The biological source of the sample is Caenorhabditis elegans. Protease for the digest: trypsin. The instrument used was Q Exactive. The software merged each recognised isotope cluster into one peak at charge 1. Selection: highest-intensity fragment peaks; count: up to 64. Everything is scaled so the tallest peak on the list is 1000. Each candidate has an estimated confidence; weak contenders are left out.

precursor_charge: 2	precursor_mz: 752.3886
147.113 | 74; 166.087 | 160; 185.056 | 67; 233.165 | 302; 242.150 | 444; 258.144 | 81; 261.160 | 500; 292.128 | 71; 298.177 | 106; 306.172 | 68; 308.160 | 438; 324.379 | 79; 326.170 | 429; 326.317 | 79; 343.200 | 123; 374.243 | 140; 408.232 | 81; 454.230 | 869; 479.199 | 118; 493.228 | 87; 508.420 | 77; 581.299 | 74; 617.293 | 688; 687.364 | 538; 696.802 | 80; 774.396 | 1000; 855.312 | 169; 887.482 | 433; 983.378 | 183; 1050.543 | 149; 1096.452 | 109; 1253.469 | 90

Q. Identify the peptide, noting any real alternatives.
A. (-17.03)-QTIQYISPTDVQK (confidence 99%)

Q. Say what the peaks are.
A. 147.11 -> y1 | 242.15 -> int(IQ) | 258.14 -> y2-NH3 | 292.13 -> int(QY) | 298.18 -> a3 | 308.16 -> b3-H2O | 326.17 -> b3 | 343.20 -> int(TIQ) | 374.24 -> y3 | 454.23 -> b4 | 617.29 -> b5 | 687.36 -> y6 | 774.40 -> y7 | 887.48 -> y8 | 1050.54 -> y9

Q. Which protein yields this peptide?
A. RNA cytidine acetyltransferase (nath-10, O01757), residues 364 to 376.

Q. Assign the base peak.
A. For m/z 774.396, the assignment is y7: the last 7 residues (SPTDVQK), charge 1+.

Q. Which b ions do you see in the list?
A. b3, b4 and b5.

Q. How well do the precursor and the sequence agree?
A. Error in ppm: +0.6 (calculated m/z 752.3881).